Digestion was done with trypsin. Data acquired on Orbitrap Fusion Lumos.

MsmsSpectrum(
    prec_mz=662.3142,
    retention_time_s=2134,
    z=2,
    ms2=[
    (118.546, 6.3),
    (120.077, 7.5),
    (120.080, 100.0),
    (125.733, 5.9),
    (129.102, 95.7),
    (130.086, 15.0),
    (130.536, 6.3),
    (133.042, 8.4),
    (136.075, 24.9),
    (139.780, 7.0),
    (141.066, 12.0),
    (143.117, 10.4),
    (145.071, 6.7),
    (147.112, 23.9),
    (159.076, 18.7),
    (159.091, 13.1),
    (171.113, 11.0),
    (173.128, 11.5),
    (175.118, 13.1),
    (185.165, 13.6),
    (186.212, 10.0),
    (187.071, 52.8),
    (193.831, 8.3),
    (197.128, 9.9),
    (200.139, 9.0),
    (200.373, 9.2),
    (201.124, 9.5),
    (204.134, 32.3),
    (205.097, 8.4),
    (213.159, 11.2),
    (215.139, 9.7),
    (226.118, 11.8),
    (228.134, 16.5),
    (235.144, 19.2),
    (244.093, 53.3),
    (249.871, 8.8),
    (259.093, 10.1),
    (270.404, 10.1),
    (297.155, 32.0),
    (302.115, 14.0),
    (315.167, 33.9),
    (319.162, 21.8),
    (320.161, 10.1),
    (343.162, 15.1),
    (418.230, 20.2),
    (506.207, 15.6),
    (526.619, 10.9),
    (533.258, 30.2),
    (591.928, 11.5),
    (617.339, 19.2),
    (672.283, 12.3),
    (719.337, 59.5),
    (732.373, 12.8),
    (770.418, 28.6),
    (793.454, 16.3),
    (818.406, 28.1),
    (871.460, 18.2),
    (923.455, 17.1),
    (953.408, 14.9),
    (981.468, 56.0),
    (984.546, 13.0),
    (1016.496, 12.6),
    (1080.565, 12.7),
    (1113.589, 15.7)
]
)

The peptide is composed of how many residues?
Length: 12 residues.

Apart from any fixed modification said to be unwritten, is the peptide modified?
Nope.

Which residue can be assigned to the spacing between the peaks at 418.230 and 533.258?
The separation is 115.028, consistent with aspartate (D) at residue mass 115.027.

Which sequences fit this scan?
#1 GEGVYVWDVDGK 0.99

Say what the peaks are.
y1 147.112 | y2 204.134 | y3 319.162 | y4 418.230 | y5 533.258 | y6 719.337 | y7 818.406 | y8 981.468 | b2 187.071 | b3 244.093 | b4 343.162 | y1-H2O 129.102 | y1-NH3 130.086 | a2 159.076 | a4 315.167 | internal GVY 320.161 | imm. Y 136.075 | imm. W 159.091

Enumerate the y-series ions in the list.
y1, y2, y3, y4, y5, y6, y7 and y8.

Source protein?
ornithine aminotransferase (Fjoh_4657, A5FAX1), residues 37 to 48.

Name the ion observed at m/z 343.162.
You are looking at b4 at m/z 343.162, which corresponds to the first 4 residues (GEGV), charge 1+.

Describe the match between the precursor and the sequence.
Theory gives m/z 662.3144; the error is then -0.3 ppm.